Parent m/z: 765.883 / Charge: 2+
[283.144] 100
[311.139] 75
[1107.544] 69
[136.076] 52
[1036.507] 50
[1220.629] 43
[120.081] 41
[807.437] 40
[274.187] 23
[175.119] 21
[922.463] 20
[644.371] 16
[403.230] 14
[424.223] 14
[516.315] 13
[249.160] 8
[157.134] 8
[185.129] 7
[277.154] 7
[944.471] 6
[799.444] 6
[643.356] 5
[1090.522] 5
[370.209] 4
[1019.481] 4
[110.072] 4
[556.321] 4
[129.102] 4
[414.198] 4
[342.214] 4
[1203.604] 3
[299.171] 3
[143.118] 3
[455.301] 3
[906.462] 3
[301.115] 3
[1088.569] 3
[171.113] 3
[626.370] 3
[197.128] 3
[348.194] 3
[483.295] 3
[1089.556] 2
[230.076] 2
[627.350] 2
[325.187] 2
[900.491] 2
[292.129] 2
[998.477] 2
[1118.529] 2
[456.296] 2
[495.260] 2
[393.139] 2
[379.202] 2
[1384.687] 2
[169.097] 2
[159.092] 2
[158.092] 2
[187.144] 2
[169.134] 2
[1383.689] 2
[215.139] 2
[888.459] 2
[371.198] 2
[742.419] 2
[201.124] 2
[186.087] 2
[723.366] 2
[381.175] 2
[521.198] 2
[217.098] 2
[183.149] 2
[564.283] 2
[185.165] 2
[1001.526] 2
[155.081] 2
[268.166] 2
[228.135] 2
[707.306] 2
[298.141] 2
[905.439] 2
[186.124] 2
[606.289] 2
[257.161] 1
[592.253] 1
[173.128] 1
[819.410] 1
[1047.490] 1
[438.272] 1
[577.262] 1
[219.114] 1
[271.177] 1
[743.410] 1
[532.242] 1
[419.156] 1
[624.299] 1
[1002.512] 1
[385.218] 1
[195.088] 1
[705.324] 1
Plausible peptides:
1. FYLANDYQIEVR, 0.99
Mods: none
Chemical formula: C71H103N17O21
Matched intensity: 83%
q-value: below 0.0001
Protein: Protein often found in Actinomycetes clustered with signal peptidase and/or RNaseHII (FRAAL5786, Q0RDP8)
Measured neutral mass: 1529.751 Da
Marked peaks:
120.081 Imm-F
136.076 Imm-Y
157.134 LA-CO internal
158.092 y1-NH3+
175.119 y1+
185.129 LA internal
186.087 AN internal
230.076 ND internal
249.160 YL-CO internal
257.161 y2-NH3+
274.187 y2+
277.154 YL internal
283.144 a2+
292.129 YQ internal
299.171 LAN internal
301.115 AND internal
311.139 b2+
348.194 YLA internal
385.218 y3-H2O+
393.139 NDY internal
403.230 y3+
414.198 LAND internal
424.223 b3+
495.260 b4+
516.315 y4+
521.198 NDYQ internal
627.350 y5-NH3+
644.371 y5+
707.306 b6-NH3+
807.437 y6+
905.439 y7-NH3+
922.463 y7+
1019.481 y8-NH3+
1036.507 y8+
1090.522 y9-NH3+
1107.544 y9+
1203.604 y10-NH3+
1220.629 y10+
1383.689 y11+
1384.687 y11+ iso1

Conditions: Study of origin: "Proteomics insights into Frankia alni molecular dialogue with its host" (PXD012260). This one is from Frankia alni ACN14a. The sample: strain: ACN14a. The proteins underwent trypsin digestion. Mass spectrometer used: Q Exactive.